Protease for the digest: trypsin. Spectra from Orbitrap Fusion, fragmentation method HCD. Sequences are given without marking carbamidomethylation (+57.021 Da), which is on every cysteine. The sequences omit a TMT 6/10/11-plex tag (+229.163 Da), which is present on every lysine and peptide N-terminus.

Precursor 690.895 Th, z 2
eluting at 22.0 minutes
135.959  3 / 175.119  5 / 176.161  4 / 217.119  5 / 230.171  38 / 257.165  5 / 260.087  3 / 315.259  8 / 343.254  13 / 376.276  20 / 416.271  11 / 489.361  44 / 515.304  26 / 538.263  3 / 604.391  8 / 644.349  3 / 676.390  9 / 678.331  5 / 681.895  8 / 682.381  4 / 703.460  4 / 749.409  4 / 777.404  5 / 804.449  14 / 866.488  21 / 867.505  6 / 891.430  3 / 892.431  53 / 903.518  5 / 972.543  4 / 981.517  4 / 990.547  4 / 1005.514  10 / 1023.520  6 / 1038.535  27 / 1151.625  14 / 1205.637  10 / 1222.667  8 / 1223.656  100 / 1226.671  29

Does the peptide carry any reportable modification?
Yep: dioxidation on M4.

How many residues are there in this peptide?
8 residues long.

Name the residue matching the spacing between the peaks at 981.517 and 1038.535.
The distance between the peaks is 57.018, which fits the residue mass of glycine (G), 57.021.

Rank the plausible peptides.
LGDM(+31.99)VDIK
Chance of being right: 0.90
Other candidates: nothing close

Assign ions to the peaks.
intact tag 230.17, a(1) 315.26, b(1) 343.25, y(1) 376.28, y(2) 489.36, b(3) 515.30, y(3) 604.39, b(4) 678.33, p-H2O++ 681.90, p-NH3++ 682.38, y(4) 703.46, a(5) 749.41, b(5) 777.40, y(5) 866.49, b(6) 892.43, y(6) 981.52, b(7) 1005.51, y(7) 1038.54

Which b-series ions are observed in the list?
b1, b3, b4, b5, b6 and b7.